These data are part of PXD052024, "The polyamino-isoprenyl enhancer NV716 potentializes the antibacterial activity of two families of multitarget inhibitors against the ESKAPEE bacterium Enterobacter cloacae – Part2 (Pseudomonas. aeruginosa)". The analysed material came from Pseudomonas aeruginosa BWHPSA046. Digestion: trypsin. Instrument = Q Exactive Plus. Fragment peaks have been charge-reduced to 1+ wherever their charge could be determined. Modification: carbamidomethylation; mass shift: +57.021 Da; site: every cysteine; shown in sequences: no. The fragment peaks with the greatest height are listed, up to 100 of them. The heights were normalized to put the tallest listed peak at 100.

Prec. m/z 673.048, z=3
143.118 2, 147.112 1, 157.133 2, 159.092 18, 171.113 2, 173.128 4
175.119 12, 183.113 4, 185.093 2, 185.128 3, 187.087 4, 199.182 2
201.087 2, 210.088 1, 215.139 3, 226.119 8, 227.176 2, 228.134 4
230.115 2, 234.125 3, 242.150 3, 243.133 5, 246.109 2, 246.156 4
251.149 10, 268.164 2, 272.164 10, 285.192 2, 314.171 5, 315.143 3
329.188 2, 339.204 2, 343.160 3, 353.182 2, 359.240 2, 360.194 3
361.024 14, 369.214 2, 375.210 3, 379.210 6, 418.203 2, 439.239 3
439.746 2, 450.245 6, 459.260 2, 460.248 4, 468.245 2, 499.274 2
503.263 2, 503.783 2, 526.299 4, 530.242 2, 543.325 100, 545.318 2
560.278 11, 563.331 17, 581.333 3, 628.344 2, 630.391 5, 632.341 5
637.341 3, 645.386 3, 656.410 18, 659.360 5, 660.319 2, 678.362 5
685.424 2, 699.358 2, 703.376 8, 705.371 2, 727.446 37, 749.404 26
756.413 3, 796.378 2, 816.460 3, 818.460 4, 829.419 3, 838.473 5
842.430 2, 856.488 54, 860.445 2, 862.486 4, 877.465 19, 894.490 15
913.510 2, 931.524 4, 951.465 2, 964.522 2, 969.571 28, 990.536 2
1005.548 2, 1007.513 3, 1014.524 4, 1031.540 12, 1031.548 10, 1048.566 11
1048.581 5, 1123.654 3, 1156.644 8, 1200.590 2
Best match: no confident match
Precursor neutral mass: 2016.122 Da